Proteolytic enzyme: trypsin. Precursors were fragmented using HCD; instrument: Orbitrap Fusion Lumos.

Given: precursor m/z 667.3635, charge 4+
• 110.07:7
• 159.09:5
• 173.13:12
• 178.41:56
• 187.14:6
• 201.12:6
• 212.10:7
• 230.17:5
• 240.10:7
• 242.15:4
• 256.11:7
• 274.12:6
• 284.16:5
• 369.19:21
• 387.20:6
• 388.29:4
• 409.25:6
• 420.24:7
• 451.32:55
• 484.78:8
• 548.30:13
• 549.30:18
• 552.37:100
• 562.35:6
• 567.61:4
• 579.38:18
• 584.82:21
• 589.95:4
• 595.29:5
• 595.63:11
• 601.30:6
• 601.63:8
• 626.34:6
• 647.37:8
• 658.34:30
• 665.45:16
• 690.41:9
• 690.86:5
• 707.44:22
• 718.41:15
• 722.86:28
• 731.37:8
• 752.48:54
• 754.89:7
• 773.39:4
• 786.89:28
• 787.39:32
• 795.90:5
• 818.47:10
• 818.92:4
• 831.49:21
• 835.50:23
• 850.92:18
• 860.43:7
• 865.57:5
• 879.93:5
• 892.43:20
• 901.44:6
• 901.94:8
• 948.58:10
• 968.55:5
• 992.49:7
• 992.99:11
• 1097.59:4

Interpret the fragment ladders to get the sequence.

With a charge of 4+, the precursor at m/z 667.3635 amounts to 2665.425 Da as a neutral molecule.

y ladder (C-terminus first), start = water + proton (19.018):
y1 451.32: +432.30 = K(+304.21)
y2 552.37: +101.05 = T
y3 665.45: +113.08 = L/I
y4 752.48: +87.03 = S
y5 865.57: +113.09 = L/I
MH+ exceeds the last y ion by 1800.86, corresponding to a gap that this step does not resolve

b ladder from the N-terminus, baseline proton = 1.007:
b1 420.24: +419.23 = D with the terminal +304.21
b2 548.30: +128.06 = Q
b3 647.37: +99.07 = V
b4 718.41: +71.04 = A
b5 831.49: +113.08 = L/I
b6 968.55: +137.06 = H
b7 1097.59: +129.04 = E

b 1097.59 plus y 865.57 differs from the neutral mass plus two protons by 704.28 = a gap that this step does not resolve

Partial sequence: [TMTpro]-DQVALHE<gap 704.28>LSLTK[TMTpro]. I and L are not distinguished.

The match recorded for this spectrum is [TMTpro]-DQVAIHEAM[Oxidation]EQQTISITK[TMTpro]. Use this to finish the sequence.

The gap of 704.28 is AM[Oxidation]EQQT, calculated 704.280.
Whole peptide: calculated 2665.424 Da, measured 2665.425.

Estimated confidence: almost certain
Matched peaks:
451.32 y1+ +K[TMTpro]
552.37 y2+ +T
665.45 y3+ +I
752.48 y4+ +S
865.57 y5+ +I
420.24 b1+ +[TMTpro]-D
548.30 b2+ +Q
647.37 b3+ +V
718.41 b4+ +A
831.49 b5+ +I
968.55 b6+ +H
484.78 b6++
1097.59 b7+ +E
549.30 b7++
584.82 b8++ +A
658.34 b9++ +M[Oxidation]
722.86 b10++ +E
786.89 b11++ +Q
850.92 b12++ +Q
901.44 b13++ +T
892.43 b13-H2O++
992.49 b15-H2O++
992.99 b15-NH3++
690.41 a4+
173.13 int IS-CO
201.12 int IS
110.07 Imm-H
787.39 b11++ isotope
901.94 b13++ isotope